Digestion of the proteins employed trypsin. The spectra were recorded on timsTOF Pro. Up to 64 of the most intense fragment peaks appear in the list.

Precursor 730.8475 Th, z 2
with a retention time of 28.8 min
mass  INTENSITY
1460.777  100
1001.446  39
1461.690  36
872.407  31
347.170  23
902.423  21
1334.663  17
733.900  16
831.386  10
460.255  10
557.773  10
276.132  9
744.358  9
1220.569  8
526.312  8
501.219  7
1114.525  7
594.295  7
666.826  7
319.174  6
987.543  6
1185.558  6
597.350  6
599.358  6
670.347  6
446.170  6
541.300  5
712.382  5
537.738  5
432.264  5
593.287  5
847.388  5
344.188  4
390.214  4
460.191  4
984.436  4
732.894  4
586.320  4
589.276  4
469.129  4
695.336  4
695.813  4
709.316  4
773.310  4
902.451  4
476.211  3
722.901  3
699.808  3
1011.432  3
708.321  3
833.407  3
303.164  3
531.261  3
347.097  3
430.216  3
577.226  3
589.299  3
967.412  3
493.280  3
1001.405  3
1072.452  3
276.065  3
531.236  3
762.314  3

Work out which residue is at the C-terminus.
Arginine, i.e. R.

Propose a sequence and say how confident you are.
AGFAIEC(+57.02)DAHLTR
Conf.: 99%

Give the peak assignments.
m/z 276.132: b3
m/z 319.174: a4
m/z 347.170: b4
m/z 432.264: a5
m/z 460.255: b5
m/z 501.219: y8++
m/z 526.312: y4
m/z 557.773: y9++
m/z 589.299: b6
m/z 593.287: y10++
m/z 597.350: y5
m/z 666.826: y11++
m/z 695.336: y12++
m/z 712.382: y6
m/z 872.407: y7
m/z 984.436: y8-NH3
m/z 1001.446: y8
m/z 1072.452: b10
m/z 1114.525: y9
m/z 1185.558: b11

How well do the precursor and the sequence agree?
The error is -5.0 ppm, given a calculated m/z of 730.8512.